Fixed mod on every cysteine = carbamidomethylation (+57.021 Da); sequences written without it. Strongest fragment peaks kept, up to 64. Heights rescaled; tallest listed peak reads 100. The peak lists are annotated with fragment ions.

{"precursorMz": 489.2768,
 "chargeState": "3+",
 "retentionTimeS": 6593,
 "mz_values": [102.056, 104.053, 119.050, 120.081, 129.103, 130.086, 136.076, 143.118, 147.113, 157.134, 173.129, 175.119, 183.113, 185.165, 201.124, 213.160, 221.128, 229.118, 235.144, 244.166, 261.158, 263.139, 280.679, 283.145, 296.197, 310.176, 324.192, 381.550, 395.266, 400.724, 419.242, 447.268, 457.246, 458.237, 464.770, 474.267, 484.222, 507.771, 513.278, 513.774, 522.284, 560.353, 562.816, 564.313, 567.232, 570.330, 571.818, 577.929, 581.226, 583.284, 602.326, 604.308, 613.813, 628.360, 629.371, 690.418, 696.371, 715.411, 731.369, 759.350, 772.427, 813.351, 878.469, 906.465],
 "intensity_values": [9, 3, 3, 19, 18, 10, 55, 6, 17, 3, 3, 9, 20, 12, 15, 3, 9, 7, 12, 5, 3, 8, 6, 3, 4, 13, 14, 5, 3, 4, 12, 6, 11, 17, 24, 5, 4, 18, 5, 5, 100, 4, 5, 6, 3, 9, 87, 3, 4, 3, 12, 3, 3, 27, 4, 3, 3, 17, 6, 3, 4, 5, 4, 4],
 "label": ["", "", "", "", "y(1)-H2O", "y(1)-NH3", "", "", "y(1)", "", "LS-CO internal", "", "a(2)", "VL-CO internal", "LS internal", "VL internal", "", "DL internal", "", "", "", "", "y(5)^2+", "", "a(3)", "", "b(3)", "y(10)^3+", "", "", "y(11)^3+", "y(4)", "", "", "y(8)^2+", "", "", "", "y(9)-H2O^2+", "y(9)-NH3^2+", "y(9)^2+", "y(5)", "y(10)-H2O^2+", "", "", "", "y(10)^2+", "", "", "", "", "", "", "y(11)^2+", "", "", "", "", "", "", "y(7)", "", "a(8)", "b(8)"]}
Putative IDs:
#1 (-17.03)-QVLVDRPDLSGRK | 99%
Molecular formula: C63H108N20O20
Mass error: +2.5 ppm
Backbone bonds with an ion: 8 of 12
Measured neutral mass: 1464.809 Da
Order not shown by the fragments: Q1-V2, P7-D8, S10-R12

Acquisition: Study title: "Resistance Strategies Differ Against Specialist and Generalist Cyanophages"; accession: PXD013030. Sample details: organism: Synechococcus; treatment: cyanophage infection. Digestion: trypsin. Acquired on Q Exactive with HCD.